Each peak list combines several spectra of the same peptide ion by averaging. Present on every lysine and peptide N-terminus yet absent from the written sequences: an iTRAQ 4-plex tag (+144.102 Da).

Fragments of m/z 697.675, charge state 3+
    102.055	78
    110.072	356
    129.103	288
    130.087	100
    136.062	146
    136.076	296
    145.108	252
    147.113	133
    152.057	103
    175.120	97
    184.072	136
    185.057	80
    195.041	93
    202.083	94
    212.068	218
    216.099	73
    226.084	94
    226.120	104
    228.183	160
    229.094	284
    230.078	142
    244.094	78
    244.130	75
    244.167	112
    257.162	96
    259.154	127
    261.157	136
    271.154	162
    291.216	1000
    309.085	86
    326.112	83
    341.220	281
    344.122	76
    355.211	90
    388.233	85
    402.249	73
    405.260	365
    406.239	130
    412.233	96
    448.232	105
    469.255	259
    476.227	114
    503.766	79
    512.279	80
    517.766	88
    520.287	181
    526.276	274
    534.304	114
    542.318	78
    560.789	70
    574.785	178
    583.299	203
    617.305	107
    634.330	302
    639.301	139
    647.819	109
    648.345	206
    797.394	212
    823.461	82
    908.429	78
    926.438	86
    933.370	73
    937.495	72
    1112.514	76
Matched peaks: {"immonium E": 102.055, "immonium Y": 136.076, "intact tag": 145.108, "internal-ND-CO": 202.083, "internal-EN-CO": 216.099, "internal-EN-H2O": 226.084, "internal-NN": 229.094, "internal-ND": 230.078, "internal-EN": 244.094, "y1": 291.216, "internal-NND": 344.122, "b3++": 355.211, "y2-H2O": 388.233, "y2": 406.239, "b4++": 412.233, "b5++": 469.255, "b6-NH3++": 517.766, "y3": 520.287, "b6++": 526.276, "b7-NH3++": 574.785, "b7++": 583.299, "y4-NH3": 617.305, "y4": 634.330, "b8-NH3++": 639.301, "b8++": 647.819, "y5": 797.394, "b4": 823.461, "y6-H2O": 908.429, "y6": 926.438, "b5": 937.495}
Best match: KYENNNNEYNNDK
How sure: confident, 99%
Lower-ranked matches: none found
Monoisotopic mass: 2090.0030 Da; Order not shown by the fragments: K1-E3

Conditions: The sample is from Plasmodium falciparum. Fragment ions were generated by HCD.